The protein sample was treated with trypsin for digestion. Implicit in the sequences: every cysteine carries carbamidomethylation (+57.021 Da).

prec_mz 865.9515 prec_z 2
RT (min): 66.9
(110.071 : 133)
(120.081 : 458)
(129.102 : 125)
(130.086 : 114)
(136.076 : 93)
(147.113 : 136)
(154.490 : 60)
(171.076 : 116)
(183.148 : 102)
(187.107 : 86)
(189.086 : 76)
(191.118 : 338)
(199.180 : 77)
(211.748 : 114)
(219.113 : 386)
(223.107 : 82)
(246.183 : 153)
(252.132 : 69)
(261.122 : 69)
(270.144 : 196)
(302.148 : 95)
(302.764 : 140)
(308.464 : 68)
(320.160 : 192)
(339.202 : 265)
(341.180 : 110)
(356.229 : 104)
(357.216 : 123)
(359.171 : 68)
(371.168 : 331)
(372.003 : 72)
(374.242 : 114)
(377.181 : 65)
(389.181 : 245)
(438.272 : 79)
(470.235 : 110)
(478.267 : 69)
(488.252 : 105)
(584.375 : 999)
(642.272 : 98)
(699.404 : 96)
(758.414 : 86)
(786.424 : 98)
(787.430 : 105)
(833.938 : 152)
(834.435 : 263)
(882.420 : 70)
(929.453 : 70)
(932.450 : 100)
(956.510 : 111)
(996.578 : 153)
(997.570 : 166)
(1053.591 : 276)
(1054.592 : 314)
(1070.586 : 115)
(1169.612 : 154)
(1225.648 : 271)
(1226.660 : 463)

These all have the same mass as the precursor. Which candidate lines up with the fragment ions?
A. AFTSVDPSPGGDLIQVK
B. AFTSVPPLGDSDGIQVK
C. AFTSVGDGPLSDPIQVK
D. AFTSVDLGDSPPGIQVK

C, AFTSVGDGPLSDPIQVK. Matches (b and y ions) = 6 for A, 6 for B, 11 for C and 6 for D.

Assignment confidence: 0.99
Explained peaks: {"147.113": "y(1)", "246.183": "y(2)", "374.242": "y(3)", "584.375": "y(5)", "699.404": "y(6)", "786.424": "y(7)", "996.578": "y(9)", "1053.591": "y(10)", "1225.648": "y(12)", "219.113": "b(2)", "320.160": "b(3)", "129.102": "y(1)-H2O", "130.086": "y(1)-NH3", "356.229": "y(3)-H2O", "357.216": "y(3)-NH3", "302.148": "b(3)-H2O", "389.181": "b(4)-H2O", "488.252": "b(5)-H2O", "191.118": "a(2)", "171.076": "internal TS-H2O", "187.107": "internal SV", "189.086": "internal TS", "339.202": "internal PIQ", "438.272": "internal PIQV", "120.081": "imm. F", "1054.592": "y(10) iso1"}